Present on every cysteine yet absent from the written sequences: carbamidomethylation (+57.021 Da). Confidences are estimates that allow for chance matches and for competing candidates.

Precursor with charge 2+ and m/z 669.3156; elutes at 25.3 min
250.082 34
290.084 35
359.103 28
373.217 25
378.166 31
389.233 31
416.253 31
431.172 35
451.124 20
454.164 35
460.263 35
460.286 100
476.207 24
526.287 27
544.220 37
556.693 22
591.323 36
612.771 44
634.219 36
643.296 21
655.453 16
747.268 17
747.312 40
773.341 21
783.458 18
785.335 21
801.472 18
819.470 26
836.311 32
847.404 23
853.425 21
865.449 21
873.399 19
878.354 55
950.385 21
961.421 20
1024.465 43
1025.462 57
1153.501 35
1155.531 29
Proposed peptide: IAECCLMALEK, probability 0.99
PTMs: only the fixed ones
Observed mass: 1336.617 Da
Order not shown by the fragments: C4-L6, L9-K11
Peak annotations:
250.082 34 ?
290.084 35 ?
359.103 28 ?
373.217 25 ?
378.166 31 ?
389.233 31 y3
416.253 31 ?
431.172 35 ?
451.124 20 ?
454.164 35 ?
460.263 35 ?
460.286 100 ?
476.207 24 ?
526.287 27 ?
544.220 37 ?
556.693 22 ?
591.323 36 y5
612.771 44 y10^2
634.219 36 ?
643.296 21 ?
655.453 16 ?
747.268 17 ?
747.312 40 b6
773.341 21 ?
783.458 18 ?
785.335 21 ?
801.472 18 ?
819.470 26 ?
836.311 32 ?
847.404 23 y7-NH3
853.425 21 ?
865.449 21 ?
873.399 19 ?
878.354 55 b7
950.385 21 ?
961.421 20 ?
1024.465 43 y8
1025.462 57 ?
1153.501 35 y9
1155.531 29 ?

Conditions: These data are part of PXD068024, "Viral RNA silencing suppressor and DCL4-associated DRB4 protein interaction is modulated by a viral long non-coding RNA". The sample analysed here came from Nicotiana benthamiana. The study searches for host protein partners of the beet necrotic yellow vein virus silencing suppressor p14 in Nicotiana benthamiana leaves. Partners were captured by anti-Flag immunoprecipitation of transiently expressed Flag-p14 (against untagged p14) and by TurboID proximity labelling of TurboID-EYFP-p14 (against TurboID-EYFP), three biological replicates per construct, followed by LC-MS/MS. The proteins were cleaved with trypsin.